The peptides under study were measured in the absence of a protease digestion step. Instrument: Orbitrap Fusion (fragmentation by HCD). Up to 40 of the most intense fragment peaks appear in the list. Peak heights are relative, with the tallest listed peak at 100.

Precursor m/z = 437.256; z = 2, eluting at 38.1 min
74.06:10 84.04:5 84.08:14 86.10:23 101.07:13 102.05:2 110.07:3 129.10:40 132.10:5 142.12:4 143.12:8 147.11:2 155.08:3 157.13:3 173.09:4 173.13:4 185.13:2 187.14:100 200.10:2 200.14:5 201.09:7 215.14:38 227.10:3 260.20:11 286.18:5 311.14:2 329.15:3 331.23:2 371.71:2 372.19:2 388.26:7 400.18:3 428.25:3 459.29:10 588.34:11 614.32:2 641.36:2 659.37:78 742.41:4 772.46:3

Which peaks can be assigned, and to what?
* 187.14 = a2
* 659.37 = y7
* 215.14 = b2
* 86.10 = imm L/I
* 84.08 = imm K-17
* 260.20 = y2
* 588.34 = y6
* 459.29 = y5
* 74.06 = a1
* 201.09 = internal AE
* 388.26 = y4
* 286.18 = b3
* 132.10 = y1
* 200.14 = internal AK
* 84.04 = imm E-18
* 173.09 = internal AE-28
* 742.41 = b8
* 428.25 = p-18^2+
* 329.15 = internal AEAG
* 772.46 = y8
* 157.13 = internal LA-28
* 102.05 = imm E
* 614.32 = b7
* 371.71 = b8^2+
* 200.10 = internal AGA
* 641.36 = y7-18
* 185.13 = internal LA
* 331.23 = y3

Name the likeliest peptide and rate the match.
TLAEAGAKI - 95%

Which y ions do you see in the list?
y1, y2, y3, y4, y5, y6, y7 and y8.

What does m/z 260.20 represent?
m/z 260.20 is identified as y2, representing the last 2 residues (KI), charge 1+.